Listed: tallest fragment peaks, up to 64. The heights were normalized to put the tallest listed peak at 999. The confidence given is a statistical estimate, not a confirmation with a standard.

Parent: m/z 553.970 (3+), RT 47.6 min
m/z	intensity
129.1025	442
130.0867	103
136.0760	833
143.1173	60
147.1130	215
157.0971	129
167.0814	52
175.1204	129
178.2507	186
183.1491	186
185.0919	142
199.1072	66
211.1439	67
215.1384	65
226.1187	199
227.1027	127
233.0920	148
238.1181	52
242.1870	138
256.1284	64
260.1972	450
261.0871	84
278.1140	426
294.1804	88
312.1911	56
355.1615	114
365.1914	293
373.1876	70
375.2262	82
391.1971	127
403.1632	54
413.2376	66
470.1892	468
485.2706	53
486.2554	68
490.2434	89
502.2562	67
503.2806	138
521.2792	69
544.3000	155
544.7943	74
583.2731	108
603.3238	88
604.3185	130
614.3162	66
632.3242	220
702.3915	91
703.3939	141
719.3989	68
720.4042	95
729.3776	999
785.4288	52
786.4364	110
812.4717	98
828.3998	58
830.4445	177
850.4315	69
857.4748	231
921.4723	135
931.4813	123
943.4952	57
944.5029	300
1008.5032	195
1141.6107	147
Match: YNLKPITTPEQDLK
Assignment confidence: almost certain, 99%
Molecular formula: C75H122N18O24; Calculated mass: 1658.8879 Da; Share of listed intensity explained: 64%; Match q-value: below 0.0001; Precursor neutral mass: 1658.888 Da; Residues the ladder does not order: Y1-N2, P5-I6
Ion assignments:
mz,ion
147.1130,y1
260.1972,y2
375.2262,y3
503.2806,y4
632.3242,y5
729.3776,y6
365.1914,y6 2+
931.4813,y8
1141.6107,y10
278.1140,b2
391.1971,b3
129.1025,y1-H2O
130.0867,y1-NH3
242.1870,y2-H2O
485.2706,y4-H2O
486.2554,y4-NH3
614.3162,y5-H2O
261.0871,b2-NH3
373.1876,b3-H2O
812.4717,b7-H2O
183.1491,PI-CO internal
199.1072,TP internal
211.1439,PI internal
215.1384,IT internal
227.1027,PE internal
294.1804,PIT-H2O internal
312.1911,PIT internal
355.1615,PEQ internal
413.2376,PITT internal
470.1892,PEQD internal
583.2731,PEQDL internal
136.0760,Y immonium

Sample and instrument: The sample was sourced from Moorella thermoacetica ATCC 39073. Sample details: strain: ATCC 39073. Enzyme: trypsin. MS2 spectra: HCD, acquired on Orbitrap Fusion Lumos.